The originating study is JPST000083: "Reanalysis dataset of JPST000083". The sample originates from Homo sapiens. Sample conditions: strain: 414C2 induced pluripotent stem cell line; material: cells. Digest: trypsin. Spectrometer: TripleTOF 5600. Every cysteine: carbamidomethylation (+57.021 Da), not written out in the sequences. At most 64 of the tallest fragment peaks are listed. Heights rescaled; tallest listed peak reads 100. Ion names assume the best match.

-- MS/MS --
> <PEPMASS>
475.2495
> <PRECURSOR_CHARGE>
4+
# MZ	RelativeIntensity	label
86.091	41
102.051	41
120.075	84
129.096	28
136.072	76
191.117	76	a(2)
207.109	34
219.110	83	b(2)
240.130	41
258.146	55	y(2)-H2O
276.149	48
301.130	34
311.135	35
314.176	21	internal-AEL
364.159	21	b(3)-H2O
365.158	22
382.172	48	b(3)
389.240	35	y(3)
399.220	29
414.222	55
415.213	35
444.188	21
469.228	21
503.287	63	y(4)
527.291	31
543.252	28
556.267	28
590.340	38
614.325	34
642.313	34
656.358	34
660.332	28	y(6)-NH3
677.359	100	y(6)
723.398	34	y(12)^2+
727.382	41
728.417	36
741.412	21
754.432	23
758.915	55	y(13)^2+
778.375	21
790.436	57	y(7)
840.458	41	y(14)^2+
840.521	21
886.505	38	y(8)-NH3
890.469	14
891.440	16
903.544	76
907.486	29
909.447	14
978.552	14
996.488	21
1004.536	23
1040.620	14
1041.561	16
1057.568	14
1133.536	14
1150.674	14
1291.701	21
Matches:
1. AFYAELYHIISSNLEK, very likely, 90%
Modifications: none | Elemental formula: C89H132N20O26 | Mass error: +3.5 ppm | Cleavages seen: 7 of 15 | Source protein: Proteasome activator complex subunit 2 (PSME2, Q9UL46)